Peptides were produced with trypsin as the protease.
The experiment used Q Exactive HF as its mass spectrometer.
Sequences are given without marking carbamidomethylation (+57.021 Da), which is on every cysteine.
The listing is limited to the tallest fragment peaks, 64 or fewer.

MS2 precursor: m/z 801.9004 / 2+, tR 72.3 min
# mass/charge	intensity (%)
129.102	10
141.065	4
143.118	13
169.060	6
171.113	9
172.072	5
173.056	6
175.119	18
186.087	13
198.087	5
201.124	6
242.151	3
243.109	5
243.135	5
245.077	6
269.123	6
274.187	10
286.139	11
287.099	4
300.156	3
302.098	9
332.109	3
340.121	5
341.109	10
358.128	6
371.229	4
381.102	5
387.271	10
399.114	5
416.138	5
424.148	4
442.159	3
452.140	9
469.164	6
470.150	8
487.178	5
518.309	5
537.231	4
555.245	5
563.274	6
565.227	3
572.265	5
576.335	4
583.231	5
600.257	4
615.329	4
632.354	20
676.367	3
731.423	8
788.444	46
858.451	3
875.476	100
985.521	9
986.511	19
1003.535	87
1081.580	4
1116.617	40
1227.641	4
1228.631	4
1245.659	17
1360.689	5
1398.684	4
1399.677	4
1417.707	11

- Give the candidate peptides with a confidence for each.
    ANGDELQSGVNMLVR, 99%

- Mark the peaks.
  175.12 y1+, 274.19 y2+, 387.27 y3+, 518.31 y4+, 632.35 y5+, 731.42 y6+, 788.44 y7+, 875.48 y8+, 1003.54 y9+, 1116.62 y10+, 1245.66 y11+, 1360.69 y12+, 1417.71 y13+, 186.09 b2+, 243.11 b3+, 487.18 b5+, 600.26 b6+, 615.33 y5-NH3+, 858.45 y8-NH3+, 985.52 y9-H2O+, 986.51 y9-NH3+, 1227.64 y11-H2O+, 1228.63 y11-NH3+, 169.06 b2-NH3+, 340.12 b4-H2O+, 341.11 b4-NH3+, 469.16 b5-H2O+, 470.15 b5-NH3+, 583.23 b6-NH3+, 572.27 a6+, 172.07 int. NG, 173.06 int. GD, 242.15 int. LQ, 243.14 int. EL, 245.08 int. DE, 287.10 int. NGD, 302.10 int. GDE, 416.14 int. NGDE

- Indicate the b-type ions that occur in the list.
  b2, b3, b5 and b6.

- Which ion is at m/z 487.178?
  You are looking at b5+ at m/z 487.178, which corresponds to the first 5 residues (ANGDE), charge 1+.

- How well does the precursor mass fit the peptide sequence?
  Calculation gives m/z 801.8989, hence an error of +1.9 ppm.